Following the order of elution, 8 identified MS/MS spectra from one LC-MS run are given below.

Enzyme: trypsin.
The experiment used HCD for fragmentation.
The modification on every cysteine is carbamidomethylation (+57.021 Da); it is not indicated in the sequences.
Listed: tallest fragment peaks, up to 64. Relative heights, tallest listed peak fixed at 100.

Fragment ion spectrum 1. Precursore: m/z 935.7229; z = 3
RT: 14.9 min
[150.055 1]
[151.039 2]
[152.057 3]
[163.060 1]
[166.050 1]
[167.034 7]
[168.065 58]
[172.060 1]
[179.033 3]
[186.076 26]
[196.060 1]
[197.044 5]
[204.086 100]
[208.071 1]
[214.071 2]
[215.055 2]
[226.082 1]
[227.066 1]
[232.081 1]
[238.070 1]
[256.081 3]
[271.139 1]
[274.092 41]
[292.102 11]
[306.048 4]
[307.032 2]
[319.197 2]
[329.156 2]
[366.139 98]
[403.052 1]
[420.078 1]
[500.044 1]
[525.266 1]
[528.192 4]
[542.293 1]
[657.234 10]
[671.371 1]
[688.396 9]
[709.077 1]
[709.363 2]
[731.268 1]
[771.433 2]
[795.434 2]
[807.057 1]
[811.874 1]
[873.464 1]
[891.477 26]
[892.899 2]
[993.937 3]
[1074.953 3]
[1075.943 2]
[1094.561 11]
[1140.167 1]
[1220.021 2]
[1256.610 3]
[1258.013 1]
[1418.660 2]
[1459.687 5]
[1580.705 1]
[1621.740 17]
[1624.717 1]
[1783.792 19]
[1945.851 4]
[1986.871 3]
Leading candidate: VGN[Glycan:HexNAc5Hex5NeuAc1]VTAK (0.90)
Chemical formula: C110H185N15O68; Share of listed intensity explained: 76%
Assigned peaks: {"168.07": "oxonium HexNAc-2H2O", "186.08": "oxonium HexNAc-H2O", "204.09": "oxonium HexNAc", "271.14": "b3", "274.09": "oxonium NeuAc-H2O", "292.10": "oxonium NeuAc", "319.20": "y3", "366.14": "oxonium HexHexNAc", "525.27": "b6-NH3", "528.19": "oxonium Hex2HexNAc", "542.29": "b6", "657.23": "oxonium HexHexNAcNeuAc", "688.40": "Y0", "891.48": "Y1", "1094.56": "Y2", "1256.61": "Y3", "1418.66": "Y4", "1580.71": "Y5"}

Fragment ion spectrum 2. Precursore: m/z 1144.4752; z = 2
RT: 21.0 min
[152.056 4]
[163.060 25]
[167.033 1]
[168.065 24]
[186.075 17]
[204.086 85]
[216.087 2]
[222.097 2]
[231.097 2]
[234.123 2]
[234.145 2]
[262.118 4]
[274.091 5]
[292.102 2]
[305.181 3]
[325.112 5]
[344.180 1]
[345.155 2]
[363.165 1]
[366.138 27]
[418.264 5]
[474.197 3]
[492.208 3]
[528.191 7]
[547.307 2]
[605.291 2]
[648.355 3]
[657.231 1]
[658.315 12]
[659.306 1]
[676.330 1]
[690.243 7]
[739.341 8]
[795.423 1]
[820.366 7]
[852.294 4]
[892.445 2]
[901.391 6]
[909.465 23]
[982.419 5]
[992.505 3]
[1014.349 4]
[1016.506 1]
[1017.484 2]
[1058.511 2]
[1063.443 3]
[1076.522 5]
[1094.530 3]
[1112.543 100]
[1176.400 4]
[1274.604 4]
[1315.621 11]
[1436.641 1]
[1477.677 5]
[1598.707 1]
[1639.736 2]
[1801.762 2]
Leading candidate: NFTEIASK plus an N-glycan near 1378 Da; its composition is open (0.90)
Assigned peaks: {"168.07": "oxonium HexNAc-2H2O", "186.08": "oxonium HexNAc-H2O", "204.09": "oxonium HexNAc", "231.10": "int(TE)", "234.12": "a2", "234.15": "y2", "262.12": "b2", "305.18": "y3", "344.18": "int(TEI)", "345.16": "b3-H2O", "363.17": "b3", "366.14": "oxonium HexHexNAc", "418.26": "y4", "474.20": "b4-H2O", "492.21": "b4", "528.19": "oxonium Hex2HexNAc", "547.31": "y5", "605.29": "b5", "648.36": "y6", "658.32": "b6-H2O", "659.31": "b6-NH3", "676.33": "b6", "739.34": "Y3²⁺", "795.42": "y7", "820.37": "Y4²⁺", "901.39": "Y5²⁺", "909.47": "Y0", "1112.54": "Y1", "1315.62": "Y2", "1477.68": "Y3", "1639.74": "Y4"}

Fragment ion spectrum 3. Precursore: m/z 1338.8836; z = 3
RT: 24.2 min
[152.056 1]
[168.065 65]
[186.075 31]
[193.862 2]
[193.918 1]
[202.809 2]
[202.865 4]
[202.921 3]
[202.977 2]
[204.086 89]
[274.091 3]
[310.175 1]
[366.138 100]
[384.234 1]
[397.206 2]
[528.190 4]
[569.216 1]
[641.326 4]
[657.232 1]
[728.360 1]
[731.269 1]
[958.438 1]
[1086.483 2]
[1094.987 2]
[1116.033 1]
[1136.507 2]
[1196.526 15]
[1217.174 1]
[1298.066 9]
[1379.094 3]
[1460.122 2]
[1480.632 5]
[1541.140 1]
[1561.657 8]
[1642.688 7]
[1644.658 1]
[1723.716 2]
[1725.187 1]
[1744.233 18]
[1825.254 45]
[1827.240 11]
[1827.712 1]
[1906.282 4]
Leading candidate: LRNPCTSEQN[Glycan:HexNAc5Hex5]CTSPFSYK (0.90)
Chemical formula: C161H256N32O82S2; Share of listed intensity explained: 71%
Assigned peaks: {"168.07": "oxonium HexNAc-2H2O", "186.08": "oxonium HexNAc-H2O", "204.09": "oxonium HexNAc", "310.18": "y2", "366.14": "oxonium HexHexNAc", "384.23": "b3", "397.21": "y3", "528.19": "oxonium Hex2HexNAc", "728.36": "y6", "958.44": "b8", "1094.99": "Y0²⁺", "1196.53": "Y1²⁺", "1298.07": "Y2²⁺", "1379.09": "Y3²⁺", "1460.12": "Y4²⁺", "1541.14": "Y5²⁺"}

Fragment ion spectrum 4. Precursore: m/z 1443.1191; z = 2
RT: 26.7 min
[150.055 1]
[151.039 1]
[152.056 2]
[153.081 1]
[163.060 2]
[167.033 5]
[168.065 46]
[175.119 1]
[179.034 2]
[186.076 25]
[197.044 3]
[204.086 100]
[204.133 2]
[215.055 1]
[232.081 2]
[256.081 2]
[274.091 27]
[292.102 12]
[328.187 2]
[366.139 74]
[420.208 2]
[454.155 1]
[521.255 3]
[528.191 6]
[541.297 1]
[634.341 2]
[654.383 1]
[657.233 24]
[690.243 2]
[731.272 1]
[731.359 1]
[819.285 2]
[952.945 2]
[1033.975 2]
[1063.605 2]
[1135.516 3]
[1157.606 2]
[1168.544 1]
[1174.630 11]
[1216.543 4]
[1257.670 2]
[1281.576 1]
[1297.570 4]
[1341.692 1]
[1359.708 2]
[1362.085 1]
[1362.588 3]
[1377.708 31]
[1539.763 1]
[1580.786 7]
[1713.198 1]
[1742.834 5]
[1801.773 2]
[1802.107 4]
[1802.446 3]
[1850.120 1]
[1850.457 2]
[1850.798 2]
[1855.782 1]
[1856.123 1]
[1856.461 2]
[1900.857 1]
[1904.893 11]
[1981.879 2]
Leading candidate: IVDVN[Glycan:HexNAc3Hex5NeuAc1]LTSEGK (0.90)
Chemical formula: C115H193N17O67; Share of listed intensity explained: 83%
Assigned peaks: {"168.07": "oxonium HexNAc-2H2O", "186.08": "oxonium HexNAc-H2O", "204.09": "oxonium HexNAc", "204.13": "y2", "274.09": "oxonium NeuAc-H2O", "292.10": "oxonium NeuAc", "328.19": "b3", "366.14": "oxonium HexHexNAc", "420.21": "y4", "521.26": "y5", "528.19": "oxonium Hex2HexNAc", "541.30": "b5", "634.34": "y6", "654.38": "b6", "657.23": "oxonium HexHexNAcNeuAc", "731.36": "y7-NH3", "952.95": "Y4²⁺", "1033.98": "Y5²⁺", "1174.63": "Y0", "1377.71": "Y1", "1580.79": "Y2", "1742.83": "Y3", "1904.89": "Y4"}

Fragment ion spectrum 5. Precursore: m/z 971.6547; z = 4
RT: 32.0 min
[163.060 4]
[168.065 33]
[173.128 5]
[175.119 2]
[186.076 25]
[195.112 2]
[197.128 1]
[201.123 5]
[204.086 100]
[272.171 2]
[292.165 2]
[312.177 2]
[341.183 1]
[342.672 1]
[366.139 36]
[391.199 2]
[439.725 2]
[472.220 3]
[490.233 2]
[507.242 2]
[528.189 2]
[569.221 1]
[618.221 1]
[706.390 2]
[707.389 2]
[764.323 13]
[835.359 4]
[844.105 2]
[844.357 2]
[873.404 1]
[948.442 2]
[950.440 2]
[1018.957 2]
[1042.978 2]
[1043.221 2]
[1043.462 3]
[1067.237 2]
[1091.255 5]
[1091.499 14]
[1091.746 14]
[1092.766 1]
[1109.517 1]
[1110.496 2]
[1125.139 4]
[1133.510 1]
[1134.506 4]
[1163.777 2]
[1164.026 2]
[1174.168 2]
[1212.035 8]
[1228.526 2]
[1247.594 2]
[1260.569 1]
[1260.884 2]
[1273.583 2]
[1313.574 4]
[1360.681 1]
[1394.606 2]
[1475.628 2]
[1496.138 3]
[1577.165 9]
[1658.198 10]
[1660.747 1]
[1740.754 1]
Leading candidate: GDHN[Glycan:HexNAc5Hex4]DSYALLGELAPCGSTDK (0.90)
Chemical formula: C156H247N31O81S; Share of listed intensity explained: 64%
Assigned peaks: {"168.07": "oxonium HexNAc-2H2O", "186.08": "oxonium HexNAc-H2O", "204.09": "oxonium HexNAc", "366.14": "oxonium HexHexNAc", "507.24": "y5", "528.19": "oxonium Hex2HexNAc", "618.22": "int(PCGSTD)", "764.32": "y7", "835.36": "y8", "948.44": "y9", "1110.50": "Y0²⁺", "1134.51": "y11", "1212.04": "Y1²⁺", "1247.59": "y12", "1313.57": "Y2²⁺", "1360.68": "y13", "1394.61": "Y3²⁺", "1475.63": "Y4²⁺"}

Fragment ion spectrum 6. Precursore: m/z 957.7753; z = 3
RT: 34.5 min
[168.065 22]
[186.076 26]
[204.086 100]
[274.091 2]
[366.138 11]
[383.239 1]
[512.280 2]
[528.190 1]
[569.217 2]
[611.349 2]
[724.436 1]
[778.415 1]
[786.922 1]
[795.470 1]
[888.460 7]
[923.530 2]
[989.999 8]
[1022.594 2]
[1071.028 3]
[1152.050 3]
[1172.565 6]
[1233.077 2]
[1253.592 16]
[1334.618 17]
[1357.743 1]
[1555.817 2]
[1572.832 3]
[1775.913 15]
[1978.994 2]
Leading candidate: TN[Glycan:HexNAc4Hex3]STFVQALVEHVK (0.90)
Chemical formula: C120H195N23O57; Share of listed intensity explained: 82%
Assigned peaks: {"168.07": "oxonium HexNAc-2H2O", "186.08": "oxonium HexNAc-H2O", "204.09": "oxonium HexNAc", "366.14": "oxonium HexHexNAc", "383.24": "y3", "512.28": "y4", "528.19": "oxonium Hex2HexNAc", "611.35": "y5", "724.44": "y6", "786.92": "Y0²⁺", "795.47": "y7", "888.46": "Y1²⁺", "923.53": "y8", "990.00": "Y2²⁺", "1022.59": "y9", "1071.03": "Y3²⁺", "1152.05": "Y4²⁺", "1233.08": "Y5²⁺", "1357.74": "y12", "1572.83": "Y0", "1775.91": "Y1", "1978.99": "Y2"}

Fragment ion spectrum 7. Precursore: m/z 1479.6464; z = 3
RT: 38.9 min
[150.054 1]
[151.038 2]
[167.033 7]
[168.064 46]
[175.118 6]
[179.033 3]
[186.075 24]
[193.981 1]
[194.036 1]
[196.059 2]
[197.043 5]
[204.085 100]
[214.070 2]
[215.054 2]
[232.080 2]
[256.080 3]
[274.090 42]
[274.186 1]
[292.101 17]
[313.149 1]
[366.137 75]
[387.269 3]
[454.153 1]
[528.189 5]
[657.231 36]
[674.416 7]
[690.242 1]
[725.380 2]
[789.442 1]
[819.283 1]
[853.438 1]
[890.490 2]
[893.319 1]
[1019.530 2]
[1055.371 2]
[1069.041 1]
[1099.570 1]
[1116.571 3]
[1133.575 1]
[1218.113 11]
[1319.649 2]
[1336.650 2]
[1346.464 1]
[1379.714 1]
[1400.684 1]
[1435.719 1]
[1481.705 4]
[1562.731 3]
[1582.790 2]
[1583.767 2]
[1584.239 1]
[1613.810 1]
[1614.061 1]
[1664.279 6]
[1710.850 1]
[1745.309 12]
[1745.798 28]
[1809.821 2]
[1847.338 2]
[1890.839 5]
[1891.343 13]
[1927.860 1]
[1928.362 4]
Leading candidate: LDAPTNLQFVN[Glycan:HexNAc4Hex5NeuAc2]ETDSTVLVR (0.90)
Chemical formula: C181H294N32O95; Share of listed intensity explained: 76%
Assigned peaks: {"168.06": "oxonium HexNAc-2H2O", "175.12": "y1", "186.08": "oxonium HexNAc-H2O", "204.09": "oxonium HexNAc", "274.09": "oxonium NeuAc-H2O", "274.19": "y2", "292.10": "oxonium NeuAc", "313.15": "int(PTN)", "366.14": "oxonium HexHexNAc", "387.27": "y3", "528.19": "oxonium Hex2HexNAc", "657.23": "oxonium HexHexNAcNeuAc", "674.42": "y6", "725.38": "b7", "789.44": "y7", "853.44": "b8", "890.49": "y8", "1019.53": "y9", "1099.57": "b10", "1133.58": "y10", "1218.11": "Y1²⁺", "1319.65": "Y2²⁺", "1379.71": "y12", "1400.68": "Y3²⁺", "1481.71": "Y4²⁺", "1562.73": "Y5²⁺"}

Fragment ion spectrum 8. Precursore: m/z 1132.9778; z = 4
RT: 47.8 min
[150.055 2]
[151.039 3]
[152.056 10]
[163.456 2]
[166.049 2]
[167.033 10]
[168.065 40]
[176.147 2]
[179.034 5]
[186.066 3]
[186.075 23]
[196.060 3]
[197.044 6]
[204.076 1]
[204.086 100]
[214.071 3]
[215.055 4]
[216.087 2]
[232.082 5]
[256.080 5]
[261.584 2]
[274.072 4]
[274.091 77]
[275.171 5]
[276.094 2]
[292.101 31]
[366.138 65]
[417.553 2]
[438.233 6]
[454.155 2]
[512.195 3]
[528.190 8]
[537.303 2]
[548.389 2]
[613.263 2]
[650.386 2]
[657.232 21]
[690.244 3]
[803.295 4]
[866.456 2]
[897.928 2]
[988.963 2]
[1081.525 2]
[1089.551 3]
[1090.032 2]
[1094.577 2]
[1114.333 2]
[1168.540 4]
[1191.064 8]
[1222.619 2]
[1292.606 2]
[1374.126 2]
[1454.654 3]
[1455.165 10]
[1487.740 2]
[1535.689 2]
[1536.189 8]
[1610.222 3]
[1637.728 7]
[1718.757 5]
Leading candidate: SLTFN[Glycan:HexNAc4Hex5Fuc1NeuAc2]ETYQDISELVYGAK (0.90)
Chemical formula: C188H294N28O99; Share of listed intensity explained: 76%
Assigned peaks: {"168.07": "oxonium HexNAc-2H2O", "186.08": "oxonium HexNAc-H2O", "204.09": "oxonium HexNAc", "274.09": "oxonium NeuAc-H2O", "275.17": "y3", "292.10": "oxonium NeuAc", "366.14": "oxonium HexHexNAc", "438.23": "y4", "512.20": "oxonium HexHexNAcFuc", "528.19": "oxonium Hex2HexNAc", "537.30": "y5", "650.39": "y6", "657.23": "oxonium HexHexNAcNeuAc", "866.46": "y8", "1094.58": "y10", "1191.06": "Y1²⁺", "1222.62": "y11", "1292.61": "Y2²⁺", "1454.65": "Y4²⁺", "1455.17": "Y4²⁺ M+1", "1535.69": "Y5²⁺"}